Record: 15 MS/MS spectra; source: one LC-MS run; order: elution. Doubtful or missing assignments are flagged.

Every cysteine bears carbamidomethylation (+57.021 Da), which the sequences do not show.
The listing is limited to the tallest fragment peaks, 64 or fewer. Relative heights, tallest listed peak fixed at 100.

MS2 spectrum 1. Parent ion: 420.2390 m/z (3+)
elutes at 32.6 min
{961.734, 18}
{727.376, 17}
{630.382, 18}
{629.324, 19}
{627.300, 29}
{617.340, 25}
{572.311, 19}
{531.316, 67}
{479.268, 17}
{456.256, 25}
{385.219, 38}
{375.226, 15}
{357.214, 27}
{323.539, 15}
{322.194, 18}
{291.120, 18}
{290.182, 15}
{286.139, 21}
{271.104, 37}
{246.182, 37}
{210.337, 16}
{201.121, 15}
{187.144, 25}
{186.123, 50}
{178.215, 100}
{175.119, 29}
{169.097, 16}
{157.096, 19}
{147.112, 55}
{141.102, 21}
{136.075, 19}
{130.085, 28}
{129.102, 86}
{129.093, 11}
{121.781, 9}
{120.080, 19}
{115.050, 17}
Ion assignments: 129.102 is y1-H2O; 531.316 is y5; 147.112 is y1; 186.123 is b2++; 246.182 is y2; 130.085 is y1-NH3; 357.214 is y3-H2O; 286.139 is EVG internal; 629.324 is b4; 630.382 is y6; 375.226 is y3
Peptide: K[GG]KEEVGVEVK
Confidence: uncertain
Runners-up: KK[GG]EEVGVEVK [uncertain]
The peaks do not settle the modification site.
Neutral mass: 1257.695 Da

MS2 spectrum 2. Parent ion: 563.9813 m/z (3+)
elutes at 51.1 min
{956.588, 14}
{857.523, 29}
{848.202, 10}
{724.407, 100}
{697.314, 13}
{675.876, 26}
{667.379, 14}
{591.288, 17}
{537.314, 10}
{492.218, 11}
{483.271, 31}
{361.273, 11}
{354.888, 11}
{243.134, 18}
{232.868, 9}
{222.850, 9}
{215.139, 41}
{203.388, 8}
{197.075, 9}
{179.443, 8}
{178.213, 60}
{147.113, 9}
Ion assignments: 724.407 is y12++; 215.139 is a2; 483.271 is y12+++; 857.523 is y6; 675.876 is y11++; 243.134 is b2; 591.288 is PADAHV internal; 956.588 is y7; 492.218 is PADAH internal; 147.113 is y1
Peptide: IEPADAHVLQK[GG]NLK
Confidence: probable
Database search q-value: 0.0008; Neutral mass: 1688.922 Da; Stretches of unproven order: I1-E2, A4-H7, L9-L13

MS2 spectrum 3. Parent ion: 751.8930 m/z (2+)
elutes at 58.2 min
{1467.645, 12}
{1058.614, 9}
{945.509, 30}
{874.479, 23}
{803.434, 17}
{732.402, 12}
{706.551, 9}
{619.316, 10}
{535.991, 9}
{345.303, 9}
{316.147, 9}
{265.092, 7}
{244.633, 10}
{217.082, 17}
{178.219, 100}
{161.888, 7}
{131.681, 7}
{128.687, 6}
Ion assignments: 945.509 is y8; 874.479 is y7; 217.082 is b2; 803.434 is y6; 732.402 is y5; 619.316 is y4; 316.147 is b3; 1058.614 is y9
Peptide: SEVELAAALSDK[GG]R
Confidence: secure
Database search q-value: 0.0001; Neutral mass: 1501.771 Da; Stretches of unproven order: S1-E2, S10-R13

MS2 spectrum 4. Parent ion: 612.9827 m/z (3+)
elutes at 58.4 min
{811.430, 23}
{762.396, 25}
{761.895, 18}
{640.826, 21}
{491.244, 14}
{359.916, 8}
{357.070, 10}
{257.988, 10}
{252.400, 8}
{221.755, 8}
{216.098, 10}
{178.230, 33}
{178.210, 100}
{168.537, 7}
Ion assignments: 762.396 is y11++ iso1; 811.430 is y12++; 640.826 is y10++; 761.895 is y11++; 491.244 is y8++; 216.098 is b2
Peptide: TNVK[GG]LWGIDRDSYR
Confidence: probable
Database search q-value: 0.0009; Neutral mass: 1835.926 Da; Stretches of unproven order: T1-N2, L5-W6, G7-R14

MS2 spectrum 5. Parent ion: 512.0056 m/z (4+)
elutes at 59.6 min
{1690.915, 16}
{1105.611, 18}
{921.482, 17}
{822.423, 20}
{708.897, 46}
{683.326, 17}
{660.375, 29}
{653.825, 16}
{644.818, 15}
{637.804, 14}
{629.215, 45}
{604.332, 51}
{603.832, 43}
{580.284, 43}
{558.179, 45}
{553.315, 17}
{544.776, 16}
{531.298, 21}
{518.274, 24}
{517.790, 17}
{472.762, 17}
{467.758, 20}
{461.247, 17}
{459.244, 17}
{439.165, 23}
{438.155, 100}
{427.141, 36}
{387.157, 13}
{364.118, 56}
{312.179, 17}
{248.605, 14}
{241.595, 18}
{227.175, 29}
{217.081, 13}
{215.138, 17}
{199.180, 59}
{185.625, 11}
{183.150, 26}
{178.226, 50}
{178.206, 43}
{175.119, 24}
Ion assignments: 604.332 is y9++ iso1; 708.897 is y11++; 558.179 is b4; 629.215 is b5; 603.832 is y9++; 580.284 is y4; 427.141 is b3; 660.375 is y10++; 175.119 is y1; 822.423 is y5; 1105.611 is y8; 312.179 is y2; 517.790 is y7++; 921.482 is y6; 553.315 is y8++; 461.247 is y6++
Peptide: HECMAPLTALVK[GG]HMHR
Confidence: secure
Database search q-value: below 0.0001; Neutral mass: 2043.993 Da; Stretches of unproven order: H1-C3, H13-M14

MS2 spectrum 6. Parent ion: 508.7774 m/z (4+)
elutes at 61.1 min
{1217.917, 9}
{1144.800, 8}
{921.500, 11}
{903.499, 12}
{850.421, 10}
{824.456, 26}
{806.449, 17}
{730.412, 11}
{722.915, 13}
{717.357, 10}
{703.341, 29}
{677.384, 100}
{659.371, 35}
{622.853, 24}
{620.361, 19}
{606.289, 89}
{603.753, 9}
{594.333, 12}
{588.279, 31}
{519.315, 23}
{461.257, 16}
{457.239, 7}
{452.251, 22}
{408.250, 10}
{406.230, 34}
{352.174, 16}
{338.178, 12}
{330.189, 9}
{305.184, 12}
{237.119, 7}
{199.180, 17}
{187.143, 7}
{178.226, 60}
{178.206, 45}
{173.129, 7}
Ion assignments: 588.279 is b6; 622.853 is y10++; 806.449 is y14-NH3++; 722.915 is y12++; 594.333 is y9++
Peptide: SQGMALSLGDK[GG]INLSQKK
Confidence: outside chance
Runners-up: SQGMALSLGDKINLSQK[GG]K [outside chance]; SQGMALSLGDKINLSQKK[GG] [outside chance]
The peaks do not settle the modification site.
Neutral mass: 2031.080 Da

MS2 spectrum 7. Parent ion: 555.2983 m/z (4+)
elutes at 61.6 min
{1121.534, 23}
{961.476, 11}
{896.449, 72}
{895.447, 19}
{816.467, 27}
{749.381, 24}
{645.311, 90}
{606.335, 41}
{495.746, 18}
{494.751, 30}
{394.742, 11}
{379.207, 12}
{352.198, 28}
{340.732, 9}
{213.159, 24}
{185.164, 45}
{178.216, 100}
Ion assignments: 645.311 is y10++; 606.335 is b5; 352.198 is b6++; 816.467 is b7; 749.381 is y12-H2O++; 1121.534 is y8; 379.207 is b3; 961.476 is y7
Peptide: LQHINPLLPACLNK[GG]EESK
Confidence: probable
Runners-up: LQHINPLLPACLNKEESK[GG] [outside chance]
The peaks do not settle the modification site.
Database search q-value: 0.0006; Neutral mass: 2217.164 Da; Stretches of unproven order: L1-H3, I4-N5, P9-A10, L12-K18

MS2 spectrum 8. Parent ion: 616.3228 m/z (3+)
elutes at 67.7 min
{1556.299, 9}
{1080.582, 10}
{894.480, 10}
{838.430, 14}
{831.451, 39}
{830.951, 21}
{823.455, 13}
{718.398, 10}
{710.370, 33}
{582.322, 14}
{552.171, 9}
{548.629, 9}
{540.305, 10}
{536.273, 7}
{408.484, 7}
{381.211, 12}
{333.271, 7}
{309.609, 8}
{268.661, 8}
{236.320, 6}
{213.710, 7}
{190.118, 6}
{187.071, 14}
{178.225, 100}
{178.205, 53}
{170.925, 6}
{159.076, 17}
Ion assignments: 831.451 is y14++ iso1; 710.370 is y6; 830.951 is y14++; 159.076 is a2; 582.322 is PEK[GG]L internal; 187.071 is b2; 823.455 is y7; 381.211 is y3; 894.480 is y8
Peptide: GEPEK[GG]LGQALTEVYAK
Confidence: probable
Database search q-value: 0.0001; Neutral mass: 1845.947 Da; Stretches of unproven order: G1-E2, P3-Q8, T11-V13, Y14-K16

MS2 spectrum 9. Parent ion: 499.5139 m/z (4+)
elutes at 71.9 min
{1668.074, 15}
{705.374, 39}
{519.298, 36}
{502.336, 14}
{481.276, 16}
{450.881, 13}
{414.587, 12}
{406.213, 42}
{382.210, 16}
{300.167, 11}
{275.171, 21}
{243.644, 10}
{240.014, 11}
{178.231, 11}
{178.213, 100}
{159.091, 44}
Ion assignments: 159.091 is imm(W); 406.213 is y4; 705.374 is y6; 519.298 is y5; 275.171 is y3
Peptide: AVAHCPK[GG]AEVLWLMGAK
Confidence: probable
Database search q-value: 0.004; Neutral mass: 1994.026 Da; Stretches of unproven order: A1-L11, G15-K17

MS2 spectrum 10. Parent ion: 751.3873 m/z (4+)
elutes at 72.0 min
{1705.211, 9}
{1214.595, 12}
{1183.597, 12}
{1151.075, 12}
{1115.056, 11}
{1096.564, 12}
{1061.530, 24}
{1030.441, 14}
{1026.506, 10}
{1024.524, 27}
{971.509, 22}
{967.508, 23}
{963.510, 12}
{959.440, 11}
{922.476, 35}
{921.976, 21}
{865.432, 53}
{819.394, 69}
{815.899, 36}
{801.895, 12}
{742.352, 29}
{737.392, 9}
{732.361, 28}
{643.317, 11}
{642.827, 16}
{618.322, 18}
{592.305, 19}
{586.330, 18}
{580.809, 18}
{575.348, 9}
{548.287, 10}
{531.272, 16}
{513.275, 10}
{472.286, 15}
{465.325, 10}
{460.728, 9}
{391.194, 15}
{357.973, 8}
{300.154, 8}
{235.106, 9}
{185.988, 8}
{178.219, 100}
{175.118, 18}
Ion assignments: 819.394 is y7; 865.432 is b16++; 815.899 is b15++; 922.476 is b17++ iso1; 732.361 is y6; 1061.530 is y8; 971.509 is b18++; 921.976 is b17++; 580.809 is y9++; 618.322 is y5; 175.118 is y1; 531.272 is y8++; 391.194 is y3; 963.510 is b9; 1214.595 is y21++; 575.348 is b5; 235.106 is YA internal; 300.154 is AVE internal
Peptide: KIYAVEASTMAQHAEVLVK[GG]SNNLTDR
Confidence: probable
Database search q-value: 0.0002; Neutral mass: 3001.520 Da; Stretches of unproven order: K1-V5, E6-T9, M10-E15, N22-L23, T24-D25

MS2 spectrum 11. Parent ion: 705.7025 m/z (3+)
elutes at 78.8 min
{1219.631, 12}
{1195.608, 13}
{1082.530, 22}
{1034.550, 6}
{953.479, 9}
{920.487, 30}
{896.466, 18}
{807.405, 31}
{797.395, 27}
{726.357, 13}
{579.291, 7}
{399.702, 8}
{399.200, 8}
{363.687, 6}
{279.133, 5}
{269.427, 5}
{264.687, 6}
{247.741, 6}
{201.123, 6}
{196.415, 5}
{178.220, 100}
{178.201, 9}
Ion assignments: 807.405 is y6; 920.487 is y7; 797.395 is b7; 1082.530 is b10; 896.466 is b8; 726.357 is b6; 1195.608 is b11; 1219.631 is y10; 953.479 is b9; 399.200 is b7++; 579.291 is b5; 363.687 is b6++
Peptide: HLAEQFAVGEIITDMAK[GG]K
Confidence: probable
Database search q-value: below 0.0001; Neutral mass: 2114.086 Da; Stretches of unproven order: H1-Q5, T13-K18

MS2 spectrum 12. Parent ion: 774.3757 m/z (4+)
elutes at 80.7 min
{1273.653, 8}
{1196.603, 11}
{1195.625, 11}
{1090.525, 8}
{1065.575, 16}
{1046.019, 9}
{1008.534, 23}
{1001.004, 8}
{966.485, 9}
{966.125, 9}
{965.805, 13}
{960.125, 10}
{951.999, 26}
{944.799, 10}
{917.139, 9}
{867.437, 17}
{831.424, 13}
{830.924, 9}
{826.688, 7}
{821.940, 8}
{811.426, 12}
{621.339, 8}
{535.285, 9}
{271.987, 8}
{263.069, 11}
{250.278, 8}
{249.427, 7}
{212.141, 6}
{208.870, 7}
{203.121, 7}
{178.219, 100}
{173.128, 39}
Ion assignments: 173.128 is a2; 951.999 is y15++; 1008.534 is y16++; 867.437 is y7; 831.424 is y14++ iso1; 1195.625 is y10; 535.285 is y4; 830.924 is y14++
Peptide: SLM[Oxidation]DSDDDALLK[GG]SQHINTLGQFWTTK
Confidence: uncertain
Neutral mass: 3093.474 Da

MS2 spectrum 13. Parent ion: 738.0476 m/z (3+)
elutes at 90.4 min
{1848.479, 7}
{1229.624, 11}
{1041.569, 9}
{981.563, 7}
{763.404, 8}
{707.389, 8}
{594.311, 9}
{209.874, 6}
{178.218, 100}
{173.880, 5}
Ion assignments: 1229.624 is b11; 594.311 is y4; 707.389 is y5
Peptide: ASIK[GG]DVLDSEGYLLFYHK
Confidence: uncertain
Neutral mass: 2211.121 Da

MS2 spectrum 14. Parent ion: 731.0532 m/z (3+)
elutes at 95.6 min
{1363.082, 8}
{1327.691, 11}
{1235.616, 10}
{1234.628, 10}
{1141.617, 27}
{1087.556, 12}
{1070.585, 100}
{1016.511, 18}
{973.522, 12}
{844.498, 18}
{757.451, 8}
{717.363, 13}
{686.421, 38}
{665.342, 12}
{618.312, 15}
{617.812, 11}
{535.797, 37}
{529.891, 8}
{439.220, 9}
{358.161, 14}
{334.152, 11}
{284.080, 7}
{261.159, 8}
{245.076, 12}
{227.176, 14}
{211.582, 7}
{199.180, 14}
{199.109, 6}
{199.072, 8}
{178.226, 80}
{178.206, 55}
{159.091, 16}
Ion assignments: 1070.585 is y9; 686.421 is y5; 535.797 is y9++; 1141.617 is y10; 844.498 is y7; 159.091 is imm(W); 358.161 is b3; 245.076 is b2; 973.522 is y8; 1327.691 is y11; 334.152 is FW internal; 439.220 is b4-H2O; 261.159 is FI internal; 757.451 is y6
Peptide: EDLVFIFWAPESAPLK[GG]SK
Confidence: probable
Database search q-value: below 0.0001; Neutral mass: 2190.138 Da; Stretches of unproven order: E1-D2, V4-F7, P14-K18

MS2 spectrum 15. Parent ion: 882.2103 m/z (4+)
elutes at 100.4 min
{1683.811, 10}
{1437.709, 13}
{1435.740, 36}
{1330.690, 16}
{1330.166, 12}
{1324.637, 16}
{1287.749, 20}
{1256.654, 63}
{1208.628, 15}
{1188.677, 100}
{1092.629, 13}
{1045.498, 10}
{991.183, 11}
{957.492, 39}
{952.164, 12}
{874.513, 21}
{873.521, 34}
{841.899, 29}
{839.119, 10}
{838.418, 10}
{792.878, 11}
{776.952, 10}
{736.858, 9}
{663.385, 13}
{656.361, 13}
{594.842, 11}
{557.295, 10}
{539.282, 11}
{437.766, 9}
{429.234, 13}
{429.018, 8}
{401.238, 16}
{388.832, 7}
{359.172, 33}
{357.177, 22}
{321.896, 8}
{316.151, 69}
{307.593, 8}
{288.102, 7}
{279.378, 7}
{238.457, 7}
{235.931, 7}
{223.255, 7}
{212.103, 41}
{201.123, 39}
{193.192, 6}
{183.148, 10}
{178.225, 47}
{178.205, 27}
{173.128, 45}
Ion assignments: 1188.677 is y10; 316.151 is b3; 1256.654 is y21++; 173.128 is a2; 212.103 is PN internal; 957.492 is y24+++; 201.123 is b2; 1435.740 is y24++; 873.521 is y7; 359.172 is PNF internal; 357.177 is DIQ internal; 1287.749 is y11; 401.238 is a4; 663.385 is y5; 429.234 is b4; 656.361 is b6; 539.282 is b5-H2O; 594.842 is y10++; 557.295 is b5
Peptide: SLDIQVPNFPADETK[GG]GFHQVPFAPIVFIER
Confidence: probable
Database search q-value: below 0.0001; Neutral mass: 3524.812 Da; Stretches of unproven order: S1-L2, P7-F9, P10-Q19, P21-A23, P24-I25, V26-R30

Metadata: The sample material stems from Homo sapiens. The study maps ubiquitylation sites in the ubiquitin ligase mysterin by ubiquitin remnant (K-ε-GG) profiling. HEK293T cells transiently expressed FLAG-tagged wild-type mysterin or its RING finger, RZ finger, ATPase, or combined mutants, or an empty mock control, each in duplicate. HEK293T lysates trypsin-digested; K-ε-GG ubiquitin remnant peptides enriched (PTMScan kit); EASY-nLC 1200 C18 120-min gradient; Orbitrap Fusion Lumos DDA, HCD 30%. The sample: strain: HEK293T; material: cells; genotype: mysterin RING finger and ATPase mutant (H4014N/K2426A/K2775A) overexpression; extract: K-ε-GG ubiquitin remnant peptide enrichment. enzyme=trypsin. The spectra come from Orbitrap Fusion Lumos, and fragmentation was by HCD.